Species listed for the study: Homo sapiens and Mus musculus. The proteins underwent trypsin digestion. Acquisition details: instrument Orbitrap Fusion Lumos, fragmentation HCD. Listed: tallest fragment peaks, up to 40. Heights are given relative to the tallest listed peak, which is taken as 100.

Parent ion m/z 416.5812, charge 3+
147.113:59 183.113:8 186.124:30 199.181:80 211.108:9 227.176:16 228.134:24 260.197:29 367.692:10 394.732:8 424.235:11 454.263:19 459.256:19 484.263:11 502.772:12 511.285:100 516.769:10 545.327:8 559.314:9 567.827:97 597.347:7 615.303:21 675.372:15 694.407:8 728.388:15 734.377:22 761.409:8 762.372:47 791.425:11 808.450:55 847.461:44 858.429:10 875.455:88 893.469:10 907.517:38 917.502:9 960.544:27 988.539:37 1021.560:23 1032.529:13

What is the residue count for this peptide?
It contains 10 residues.

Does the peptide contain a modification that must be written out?
No, there is none to report.

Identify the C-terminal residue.
Residue: lysine (K).

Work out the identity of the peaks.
{"y8(2+)": 511.285, "y9(2+)": 567.827, "a2": 199.181, "y1": 147.113, "y6": 808.450, "y7": 907.517, "b8": 988.539, "y2": 260.197, "a8": 960.544, "internal LN": 228.134, "y8": 1021.560, "y7(2+)": 454.263, "b2": 227.176, "y8-17(2+)": 502.772, "y6-17": 791.425, "internal NVNR": 484.263, "y9-17(2+)": 559.314, "y5": 694.407}

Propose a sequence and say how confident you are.
ILNVNRMFLK
Est. probability: 0.99
Close rivals: none

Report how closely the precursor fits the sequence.
Calc. m/z 416.5813, error -0.2 ppm.